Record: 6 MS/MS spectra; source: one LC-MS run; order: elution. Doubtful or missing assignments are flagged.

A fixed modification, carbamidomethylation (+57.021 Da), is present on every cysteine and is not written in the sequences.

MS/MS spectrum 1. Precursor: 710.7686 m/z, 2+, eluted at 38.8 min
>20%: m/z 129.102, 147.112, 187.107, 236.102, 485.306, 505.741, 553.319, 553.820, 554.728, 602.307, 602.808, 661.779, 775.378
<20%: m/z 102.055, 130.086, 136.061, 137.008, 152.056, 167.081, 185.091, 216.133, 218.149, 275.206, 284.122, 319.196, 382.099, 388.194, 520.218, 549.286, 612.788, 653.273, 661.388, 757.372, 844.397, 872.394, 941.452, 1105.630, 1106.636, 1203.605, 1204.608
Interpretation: DVS(ph)PS(ph)PETETAK
Reliability: 99%
Fragment matches: 147.11: y(1); 218.15: y(2); 319.20: y(3); 549.29: y(5); 775.38: y(7); 388.19: y(7)^2; 520.22: y(9)^2; 382.10: b(3); 129.10: y(1)-H2O; 130.09: y(1)-NH3; 757.37: y(7)-H2O; 844.40: y(8)-H3PO4; 941.45: y(9)-H3PO4; 554.73: y(10)-H3PO4^2; 284.12: b(3)-H3PO4; 187.11: a(2); 661.78: p-H3PO4^2; 102.06: E immonium

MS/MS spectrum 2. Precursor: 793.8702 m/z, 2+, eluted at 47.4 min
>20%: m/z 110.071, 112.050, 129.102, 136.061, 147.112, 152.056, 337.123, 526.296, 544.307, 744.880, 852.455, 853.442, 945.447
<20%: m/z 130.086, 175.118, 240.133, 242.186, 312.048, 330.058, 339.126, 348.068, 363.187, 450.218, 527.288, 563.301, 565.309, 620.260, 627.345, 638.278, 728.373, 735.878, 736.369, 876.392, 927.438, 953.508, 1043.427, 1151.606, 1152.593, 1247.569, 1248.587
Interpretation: KLSSQPS(ph)TDISTDK
Reliability: 65%
Close rivals: KLSSQPST(ph)DISTDK, 25%
These differ only in where the modification sits.
Fragment matches for the leading candidate: 147.11: y(1); 363.19: y(3); 450.22: y(4); 563.30: y(5); 1043.43: y(9); 242.19: b(2); 544.31: b(5); 129.10: y(1)-H2O; 130.09: y(1)-NH3; 945.45: y(9)-H3PO4; 1247.57: y(12)-H3PO4; 526.30: b(5)-H2O; 744.88: p-H3PO4^2

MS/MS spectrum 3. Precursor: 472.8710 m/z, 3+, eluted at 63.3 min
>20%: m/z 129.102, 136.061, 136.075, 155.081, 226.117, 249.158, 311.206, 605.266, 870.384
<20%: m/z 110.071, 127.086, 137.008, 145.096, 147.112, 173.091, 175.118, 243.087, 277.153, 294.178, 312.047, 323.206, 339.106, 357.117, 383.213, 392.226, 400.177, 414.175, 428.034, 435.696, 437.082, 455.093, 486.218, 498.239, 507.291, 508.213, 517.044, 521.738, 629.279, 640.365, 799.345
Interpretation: YLATAS(ph)TMDHAR
Reliability: 75%
Close rivals: YLATAST(ph)MDHAR, 25%
These differ only in where the modification sits.
Fragment matches for the leading candidate: 175.12: y(1); 383.21: y(3); 498.24: y(4); 629.28: y(5); 277.15: b(2); 799.35: y(7)-H3PO4; 400.18: y(7)-H3PO4^2; 870.38: y(8)-H3PO4; 435.70: y(8)-H3PO4^2; 486.22: y(9)-H3PO4^2; 521.74: y(10)-H3PO4^2; 249.16: a(2); 145.10: int AT-CO; 155.08: int AT-H2O; 173.09: int AT; 110.07: H immonium; 136.08: Y immonium

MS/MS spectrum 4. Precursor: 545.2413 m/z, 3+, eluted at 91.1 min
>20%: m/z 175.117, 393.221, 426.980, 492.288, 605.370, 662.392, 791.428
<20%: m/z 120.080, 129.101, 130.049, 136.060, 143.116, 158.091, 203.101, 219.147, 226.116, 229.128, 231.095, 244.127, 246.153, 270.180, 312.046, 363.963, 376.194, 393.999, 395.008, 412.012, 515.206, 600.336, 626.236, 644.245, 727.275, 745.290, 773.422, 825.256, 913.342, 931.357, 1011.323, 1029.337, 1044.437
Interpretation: DKSDS(ph)ETEGLVFAR
Reliability: 60%
Close rivals: DKS(ph)DSETEGLVFAR, 35%
These differ only in where the modification sits.
Fragment matches for the leading candidate: 175.12: y(1); 246.15: y(2); 393.22: y(3); 492.29: y(4); 605.37: y(5); 662.39: y(6); 791.43: y(7); 244.13: b(2); 1029.34: b(9); 158.09: y(1)-NH3; 229.13: y(2)-NH3; 376.19: y(3)-NH3; 773.42: y(7)-H2O; 226.12: b(2)-H2O; 515.21: b(5)-H3PO4; 644.25: b(6)-H3PO4; 745.29: b(7)-H3PO4; 825.26: b(7)-H2O; 931.36: b(9)-H3PO4; 1011.32: b(9)-H2O; 1044.44: b(10)-H3PO4; 203.10: int ET-CO; 231.10: int ET; 270.18: int GLV; 120.08: F immonium

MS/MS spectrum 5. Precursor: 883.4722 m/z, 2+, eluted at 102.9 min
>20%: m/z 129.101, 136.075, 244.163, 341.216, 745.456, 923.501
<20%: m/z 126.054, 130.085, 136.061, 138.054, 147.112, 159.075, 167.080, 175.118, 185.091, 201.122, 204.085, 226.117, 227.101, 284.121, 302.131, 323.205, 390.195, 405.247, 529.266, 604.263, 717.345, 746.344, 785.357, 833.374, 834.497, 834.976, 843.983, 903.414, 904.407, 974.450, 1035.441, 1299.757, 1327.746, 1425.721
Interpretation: LARPFPTGT(ph)PPPLPPK
Reliability: 75%
Close rivals: LARPFPT(ph)GTPPPLPPK, 10%
These differ only in where the modification sits.
Fragment matches for the leading candidate: 147.11: y(1); 244.16: y(2); 341.22: y(3); 745.46: y(7); 1425.72: b(13); 129.10: y(1)-H2O; 130.09: y(1)-NH3; 323.21: y(3)-H2O; 923.50: b(9)-H3PO4; 1327.75: b(13)-H3PO4; 159.08: int TG; 405.25: int PPPL

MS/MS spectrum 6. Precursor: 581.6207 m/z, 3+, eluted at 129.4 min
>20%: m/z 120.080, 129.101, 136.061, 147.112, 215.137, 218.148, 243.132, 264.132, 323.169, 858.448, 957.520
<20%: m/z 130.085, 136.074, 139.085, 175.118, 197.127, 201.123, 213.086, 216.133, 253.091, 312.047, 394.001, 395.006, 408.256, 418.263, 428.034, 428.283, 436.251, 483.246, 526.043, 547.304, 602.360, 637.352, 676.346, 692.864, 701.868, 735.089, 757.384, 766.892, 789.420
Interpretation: LEETSKVS(ph)IEETVAK
Reliability: 98%
Fragment matches: 147.11: y(1); 218.15: y(2); 418.26: y(4); 547.30: y(5); 676.35: y(6); 243.13: b(2); 129.10: y(1)-H2O; 130.09: y(1)-NH3; 201.12: y(2)-NH3; 858.45: y(8)-H3PO4; 957.52: y(9)-H3PO4; 637.35: y(12)-H3PO4^2; 701.87: y(13)-H3PO4^2; 215.14: a(2); 216.13: int SK

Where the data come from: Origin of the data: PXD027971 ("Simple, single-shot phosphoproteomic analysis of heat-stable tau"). The study covers Macaca mulatta and Rattus norvegicus. Proteolytic enzyme: trypsin. Spectrometer: Q Exactive.